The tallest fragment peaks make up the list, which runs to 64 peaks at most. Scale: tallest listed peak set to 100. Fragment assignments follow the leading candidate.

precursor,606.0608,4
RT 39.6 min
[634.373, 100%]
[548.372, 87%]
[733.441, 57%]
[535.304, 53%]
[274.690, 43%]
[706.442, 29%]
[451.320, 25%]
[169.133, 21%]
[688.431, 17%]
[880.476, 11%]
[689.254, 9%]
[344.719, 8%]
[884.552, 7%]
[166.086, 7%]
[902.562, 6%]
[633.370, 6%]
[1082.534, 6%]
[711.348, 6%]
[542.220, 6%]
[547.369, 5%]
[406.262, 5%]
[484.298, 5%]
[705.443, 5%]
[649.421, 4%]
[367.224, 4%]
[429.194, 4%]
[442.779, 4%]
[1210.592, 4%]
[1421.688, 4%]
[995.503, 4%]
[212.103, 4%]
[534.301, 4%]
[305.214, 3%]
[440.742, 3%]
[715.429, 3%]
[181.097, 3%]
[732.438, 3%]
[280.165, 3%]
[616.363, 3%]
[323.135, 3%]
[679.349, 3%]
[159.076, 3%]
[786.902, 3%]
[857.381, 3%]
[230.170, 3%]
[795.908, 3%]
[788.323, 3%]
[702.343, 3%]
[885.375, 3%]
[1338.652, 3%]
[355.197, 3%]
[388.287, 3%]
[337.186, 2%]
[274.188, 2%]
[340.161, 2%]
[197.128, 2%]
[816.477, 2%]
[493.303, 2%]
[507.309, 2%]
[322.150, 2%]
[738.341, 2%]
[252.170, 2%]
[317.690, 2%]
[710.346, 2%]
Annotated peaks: b3 at 634.373 | y2 at 548.372 | b4 at 733.441 | b2 at 535.304 | y2(2+) at 274.690 | y4 at 706.442 | y1 at 451.320 | internal PV-CO at 169.133 | y4-H2O at 688.431 | b5 at 880.476 | y4-H2O(2+) at 344.719 | y6-H2O at 884.552 | y6 at 902.562 | b1 at 406.262 | a4 at 705.443 | y3 at 649.421 | y6-H2O(2+) at 442.779 | b10-H3PO4 at 1421.688 | b6 at 995.503 | cleaved tag at 305.214 | b4-H2O at 715.429 | b3-H2O at 616.363 | internal GT at 159.076 | y12-H3PO4(2+) at 795.908 | internal TPVG at 355.197 | internal PV at 197.128 | b5-CH4SO at 816.477 | y7-H2O(2+) at 493.303 | a2 at 507.309
Match: [+304.2071]-TEVVM[+15.9949]N[+0.9840]S[+79.9663]QQTPVGTPK[+304.2071]
ID confidence: very likely
Elemental formula: C88[13C]14H172N21[15N]4O37PS | Theoretical neutral mass: 2420.2155 Da | Cleavages seen: 11 of 15 | Source protein: Paralemmin-1 (PALM, O75781) | Location: 132-147 | Species: Homo sapiens | Order taken from the database: S7-T10, P11-V12

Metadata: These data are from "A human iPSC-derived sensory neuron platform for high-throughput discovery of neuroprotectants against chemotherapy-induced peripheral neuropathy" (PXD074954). Material from Homo sapiens was analysed. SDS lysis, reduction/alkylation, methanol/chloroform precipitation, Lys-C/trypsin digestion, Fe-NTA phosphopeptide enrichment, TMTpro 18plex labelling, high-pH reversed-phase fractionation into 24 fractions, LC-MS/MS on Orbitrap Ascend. Sample details: run type: fraction series; extract: Fe-NTA phosphopeptide enrichment; fraction: 4. Peptides were produced with trypsin as the protease. Fragment spectra were generated by HCD and measured on Orbitrap Ascend.